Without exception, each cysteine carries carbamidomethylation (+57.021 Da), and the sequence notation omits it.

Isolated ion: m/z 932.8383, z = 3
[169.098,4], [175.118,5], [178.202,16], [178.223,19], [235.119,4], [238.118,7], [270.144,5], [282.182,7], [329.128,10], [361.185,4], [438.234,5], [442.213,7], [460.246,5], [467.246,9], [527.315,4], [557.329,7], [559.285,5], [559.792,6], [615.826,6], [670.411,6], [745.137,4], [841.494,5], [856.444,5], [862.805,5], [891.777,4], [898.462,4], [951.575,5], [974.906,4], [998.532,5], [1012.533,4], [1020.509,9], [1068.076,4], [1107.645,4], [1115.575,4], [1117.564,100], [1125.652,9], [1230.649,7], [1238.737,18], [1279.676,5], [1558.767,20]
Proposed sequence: LSSPAIITDKVIPACLPSPNYVVADR
How sure: probable, 90%
Mods: only the fixed ones | Elemental formula: C125H206N32O38S | Calculated monoisotopic mass: 2795.4892 Da | Precursor mass error: +1.4 ppm | Matched intensity: 66% | Backbone bonds with an ion: 9 of 25 | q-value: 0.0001 | Organism: Macaca mulatta | Order taken from the database: L1-V11, P13-C15, P19-V22, A24-D25
Marked peaks:
169.098 internal PA
175.118 y1
270.144 b3-H2O
282.182 internal PAI
329.128 internal PAC
361.185 y3
438.234 b5-H2O
442.213 internal IPAC
460.246 y4
467.246 y8(2+)
559.285 y10(2+)
559.792 y10(2+)+i
615.826 y11(2+)
1020.509 y9
1107.645 b11-H2O
1117.564 y10
1125.652 b11
1230.649 y11
1238.737 b12
1558.767 y14

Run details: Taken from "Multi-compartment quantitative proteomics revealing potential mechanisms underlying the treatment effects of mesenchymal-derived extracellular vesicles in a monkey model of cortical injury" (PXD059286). Sample source (organism): Macaca mulatta. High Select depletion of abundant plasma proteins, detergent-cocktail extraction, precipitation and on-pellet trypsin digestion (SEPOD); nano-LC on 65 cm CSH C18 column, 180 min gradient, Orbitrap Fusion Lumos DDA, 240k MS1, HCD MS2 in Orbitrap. Recorded for this sample: material: depleted plasma; health: cortical injury of primary motor cortex; time: 14 days after injury (before second infusion). Proteolysis was carried out with trypsin. Tandem mass spectra were obtained on Orbitrap Fusion Lumos by means of HCD fragmentation.